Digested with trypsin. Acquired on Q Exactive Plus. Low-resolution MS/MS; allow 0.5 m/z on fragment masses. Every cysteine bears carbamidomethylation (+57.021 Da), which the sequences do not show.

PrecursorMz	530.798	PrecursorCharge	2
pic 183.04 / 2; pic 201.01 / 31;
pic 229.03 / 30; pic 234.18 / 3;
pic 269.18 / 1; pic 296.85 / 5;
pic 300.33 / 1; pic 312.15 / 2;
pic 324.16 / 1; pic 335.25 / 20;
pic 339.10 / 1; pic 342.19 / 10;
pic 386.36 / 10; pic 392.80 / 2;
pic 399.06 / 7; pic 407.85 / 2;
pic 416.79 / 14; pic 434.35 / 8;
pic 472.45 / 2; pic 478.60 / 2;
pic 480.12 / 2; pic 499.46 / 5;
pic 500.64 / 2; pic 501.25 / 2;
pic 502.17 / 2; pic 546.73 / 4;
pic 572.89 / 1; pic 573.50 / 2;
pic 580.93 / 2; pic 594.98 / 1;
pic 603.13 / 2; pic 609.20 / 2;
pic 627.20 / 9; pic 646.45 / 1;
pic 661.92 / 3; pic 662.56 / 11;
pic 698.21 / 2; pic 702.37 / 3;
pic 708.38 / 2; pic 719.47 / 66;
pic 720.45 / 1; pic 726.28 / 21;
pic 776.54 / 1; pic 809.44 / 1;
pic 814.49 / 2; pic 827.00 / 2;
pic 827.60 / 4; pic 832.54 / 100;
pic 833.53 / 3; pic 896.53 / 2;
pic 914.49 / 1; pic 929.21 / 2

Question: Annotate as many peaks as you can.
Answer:
| m/z | ion |
|---|---|
| 234.18 | y2 |
| 335.25 | y3 |
| 434.35 | y4 |
| 662.56 | y6 |
| 719.47 | y7 |
| 832.54 | y8 |
| 416.79 | y8++ |
| 229.03 | b2 |
| 342.19 | b3 |
| 399.06 | b4 |
| 627.20 | b6 |
| 726.28 | b7 |
| 827.60 | b8 |
| 702.37 | y7-NH3 |
| 609.20 | b6-H2O |
| 708.38 | b7-H2O |
| 201.01 | a2 |
| 720.45 | y7 isotope |
| 833.53 | y8 isotope |

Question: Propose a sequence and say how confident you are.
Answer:
1) DILGEVVTSK [99%]

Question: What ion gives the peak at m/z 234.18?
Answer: m/z: 234.18 | Ion: y2 | Description: the last 2 residues (SK), charge 1+

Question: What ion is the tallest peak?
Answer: m/z 832.54, ion y8, the last 8 residues (LGEVVTSK), charge 1+.